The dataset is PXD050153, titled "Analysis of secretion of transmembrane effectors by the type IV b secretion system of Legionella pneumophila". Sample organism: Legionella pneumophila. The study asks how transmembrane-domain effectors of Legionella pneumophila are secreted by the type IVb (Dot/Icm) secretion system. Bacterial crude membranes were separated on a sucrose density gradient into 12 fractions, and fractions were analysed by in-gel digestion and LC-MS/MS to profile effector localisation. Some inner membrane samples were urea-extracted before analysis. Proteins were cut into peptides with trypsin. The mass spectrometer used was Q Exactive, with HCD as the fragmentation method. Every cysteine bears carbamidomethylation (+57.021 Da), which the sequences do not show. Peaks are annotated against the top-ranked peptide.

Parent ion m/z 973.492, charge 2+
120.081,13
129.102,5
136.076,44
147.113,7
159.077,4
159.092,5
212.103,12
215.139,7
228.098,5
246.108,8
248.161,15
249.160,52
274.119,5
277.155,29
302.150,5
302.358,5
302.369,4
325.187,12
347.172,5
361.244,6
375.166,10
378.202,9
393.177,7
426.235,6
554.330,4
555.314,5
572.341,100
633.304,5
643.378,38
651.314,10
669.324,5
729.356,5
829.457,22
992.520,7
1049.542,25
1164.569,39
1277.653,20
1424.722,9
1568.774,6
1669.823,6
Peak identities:
y_1	147.113
y_2	248.161
y_3	361.244
y_5	572.341
y_6	643.378
y_7	829.457
y_8	992.520
y_9	1049.542
y_10	1164.569
y_11	1277.653
y_12	1424.722
y_14	1568.774
y_15	1669.823
b_2	277.155
b_3	378.202
b_6	669.324
y_1-H2O	129.102
y_5-H2O	554.330
y_5-NH3	555.314
b_6-H2O	651.314
a_2	249.160
int(TG)	159.077
int(PN)	212.103
int(LT)	215.139
int(TGS-H2O)	228.098
int(TGS)	246.108
int(PNI)	325.187
int(TGSF)	393.177
int(PNIT)	426.235
F immonium	120.081
Y immonium	136.076
W immonium	159.092
Possible peptides:
1. YLTGSFIDGYWAPNITK (99%)
Modified residues: none; Elemental formula: C93H132N20O26; Calculated monoisotopic mass: 1944.9622 Da; Matched intensity: 92%; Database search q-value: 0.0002; Termini: one end was not made by the enzyme; Residues the ladder does not order: Y1-L2, G4-S5, P13-N14